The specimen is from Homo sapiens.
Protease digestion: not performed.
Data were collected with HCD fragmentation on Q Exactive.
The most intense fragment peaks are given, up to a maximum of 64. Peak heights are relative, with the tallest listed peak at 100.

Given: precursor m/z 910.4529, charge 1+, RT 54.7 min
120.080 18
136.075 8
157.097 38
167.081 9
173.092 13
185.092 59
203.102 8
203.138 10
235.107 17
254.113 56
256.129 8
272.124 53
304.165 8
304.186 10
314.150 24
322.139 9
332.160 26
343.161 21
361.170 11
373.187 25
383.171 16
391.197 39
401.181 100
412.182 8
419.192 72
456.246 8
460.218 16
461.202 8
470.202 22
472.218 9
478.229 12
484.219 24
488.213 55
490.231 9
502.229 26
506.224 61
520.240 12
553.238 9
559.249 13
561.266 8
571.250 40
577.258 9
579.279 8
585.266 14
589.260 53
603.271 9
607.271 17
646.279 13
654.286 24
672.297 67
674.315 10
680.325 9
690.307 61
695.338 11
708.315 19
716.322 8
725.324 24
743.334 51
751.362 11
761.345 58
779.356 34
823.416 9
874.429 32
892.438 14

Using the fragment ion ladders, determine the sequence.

With a charge of 1+, the precursor at m/z 910.4529 amounts to 909.446 Da as a neutral molecule.

y ladder, starting at 19.018 for water plus a proton, read from the C-terminus:
y2 203.138: +184.120 = a gap consistent with A + L/I
y3 304.186: +101.048 = T
y(n) 823.416: +519.230 = an unassigned stretch
Whole peptide (MH+) minus the last y ion: 87.04 = S

b series, read from the N-terminus, beginning at a proton (1.007):
b2 185.092: +184.085 = a gap consistent with P + S
b3 272.124: +87.032 = S
b4 419.192: +147.068 = F
b5 506.224: +87.032 = S
b6 607.271: +101.047 = T
b7 708.315: +101.044 = T
b8 779.356: +71.041 = A
Between the last b ion and the whole peptide (MH+ - H2O): 113.09 = L/I

Joining the ladders at b 185.092 and y 823.416: 97.05 = P

The peptide comes out as SPSFSTTAL, calculated mass 909.444 Da. Note that the steps do not separate L from I.

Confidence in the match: 99%
Annotated peaks: 401.181 -> b4-H2O | 419.192 -> b4 | 506.224 -> b5 | 690.307 -> b7-H2O | 185.092 -> b2 | 761.345 -> b8-H2O | 488.213 -> b5-H2O | 589.260 -> b6-H2O | 272.124 -> b3 | 391.197 -> a4 | 157.097 -> a2 | 779.356 -> b8 | 332.160 -> internal-PSF | 314.150 -> internal-PSF-H2O | 708.315 -> b7 | 120.080 -> imm. F | 607.271 -> b6 | 235.107 -> internal-SF | 892.438 -> precursor-H2O | 173.092 -> internal-TA | 478.229 -> a5 | 520.240 -> internal-PSFST | 361.170 -> internal-STTA | 751.362 -> a8 | 304.186 -> y3 | 203.138 -> y2 | 680.325 -> a7 | 823.416 -> y8 | 322.139 -> internal-SFS | 203.102 -> internal-TT | 579.279 -> a6